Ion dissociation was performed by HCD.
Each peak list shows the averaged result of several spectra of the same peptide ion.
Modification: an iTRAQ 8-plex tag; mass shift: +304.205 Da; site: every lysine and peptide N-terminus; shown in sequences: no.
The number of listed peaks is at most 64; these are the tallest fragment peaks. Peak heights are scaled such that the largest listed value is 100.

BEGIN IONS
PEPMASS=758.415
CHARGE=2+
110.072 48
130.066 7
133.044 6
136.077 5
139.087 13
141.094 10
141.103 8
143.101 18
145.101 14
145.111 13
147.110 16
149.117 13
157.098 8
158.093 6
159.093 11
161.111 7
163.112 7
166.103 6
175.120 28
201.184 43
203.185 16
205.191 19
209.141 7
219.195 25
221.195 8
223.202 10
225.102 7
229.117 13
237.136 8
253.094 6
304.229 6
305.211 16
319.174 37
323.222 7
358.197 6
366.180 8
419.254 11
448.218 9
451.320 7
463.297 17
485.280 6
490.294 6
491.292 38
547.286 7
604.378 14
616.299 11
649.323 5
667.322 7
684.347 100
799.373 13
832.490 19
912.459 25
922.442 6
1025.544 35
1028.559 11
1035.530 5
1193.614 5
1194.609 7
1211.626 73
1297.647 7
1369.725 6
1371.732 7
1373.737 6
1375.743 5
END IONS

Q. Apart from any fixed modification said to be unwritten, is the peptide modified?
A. None to report.

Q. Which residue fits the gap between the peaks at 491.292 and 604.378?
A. The spacing comes out at 113.086. That corresponds to leucine or isoleucine (L/I), residue mass 113.084.

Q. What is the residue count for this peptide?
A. It has 10 residues.

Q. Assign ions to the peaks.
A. 110.072 imm H, 158.093 y1-NH3, 159.093 imm W, 175.120 y1, 209.141 int. HV-CO, 225.102 int. DH-CO, 229.117 int. LD, 237.136 int. HV, 253.094 int. DH, 305.211 tag ion, 319.174 y3, 366.180 int. LDH, 448.218 y4, 463.297 a1, 485.280 b5^2, 491.292 b1, 547.286 y5, 604.378 b2, 667.322 y6-NH3, 684.347 y6, 799.373 y7, 832.490 b4, 912.459 y8, 1025.544 y9

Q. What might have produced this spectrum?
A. {"WILDHVEGSR": "99%"}

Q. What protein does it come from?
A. Glycerol kinase (glpK, P0A6F3), residues 144 to 153.

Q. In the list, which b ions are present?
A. b1, b2, b4 and b5.

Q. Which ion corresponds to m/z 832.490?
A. m/z 832.490 is labelled b4, which refers to the first 4 residues (WILD), charge 1+.

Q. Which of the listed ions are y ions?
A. y1, y3, y4, y5, y6, y7, y8 and y9.